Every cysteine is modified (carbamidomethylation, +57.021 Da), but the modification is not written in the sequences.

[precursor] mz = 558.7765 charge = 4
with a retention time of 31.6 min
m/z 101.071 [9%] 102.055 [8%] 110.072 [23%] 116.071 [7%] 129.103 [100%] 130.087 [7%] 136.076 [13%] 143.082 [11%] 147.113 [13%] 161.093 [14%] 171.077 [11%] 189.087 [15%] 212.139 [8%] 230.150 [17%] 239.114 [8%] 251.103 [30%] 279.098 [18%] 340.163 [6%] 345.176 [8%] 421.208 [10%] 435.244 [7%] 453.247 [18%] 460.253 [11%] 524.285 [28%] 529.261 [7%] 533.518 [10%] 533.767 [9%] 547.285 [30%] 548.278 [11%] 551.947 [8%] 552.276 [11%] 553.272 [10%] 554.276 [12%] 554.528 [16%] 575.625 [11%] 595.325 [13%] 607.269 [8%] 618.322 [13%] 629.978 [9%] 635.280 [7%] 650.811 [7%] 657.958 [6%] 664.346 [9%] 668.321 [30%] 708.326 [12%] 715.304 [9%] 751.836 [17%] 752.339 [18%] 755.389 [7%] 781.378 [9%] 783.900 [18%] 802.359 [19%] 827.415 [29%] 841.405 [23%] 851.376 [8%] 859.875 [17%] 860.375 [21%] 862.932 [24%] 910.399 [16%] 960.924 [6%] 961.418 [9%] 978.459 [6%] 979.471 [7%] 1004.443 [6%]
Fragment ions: y1-H2O 129.103; y6 547.285; y20+++ 668.321; y17++ 827.415; y18++ 862.932; y16++ 783.900; b2 230.150; precursor-NH3++++ 554.528; immonium Y 136.076; y7 618.322; y1 147.113; b11++ 554.276; y18+++ 575.625; y5 460.253; y17+++ isotope 552.276; y21++++ 533.518; y21++++ isotope 533.767; immonium Q 101.071; y8 781.378; y19+++ 629.978; y17+++ 551.947; b3 345.176; b2-H2O 212.139; y1-NH3 130.087; y15++ 755.389; b20++ 979.471
Suggested sequence: TKDYASGGAQKTKDYASGGAQK [99%]
Chemical formula: C94H150N28O35
Mass error: -2.2 ppm
Share of listed intensity explained: 48%
Bond coverage: 14 of 21
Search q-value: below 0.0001
Observed mass: 2231.077 Da
Stretches of unproven order: G8-K11, T12-D14, G18-A20
Probably mixed in: HTTIAASTSTTDTSDANHHPTTEHEK (5+, m/z 558.86): b2 239.114; b3 340.163; b4 453.247; b5 524.285; b6 595.325; y7 841.405

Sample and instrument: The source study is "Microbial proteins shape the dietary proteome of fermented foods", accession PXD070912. The sample: material: tempeh; extract: SDS lysate, S-Trap tryptic peptides. Digestion of the proteins employed trypsin. Acquisition details: instrument Orbitrap Exploris 480, fragmentation HCD.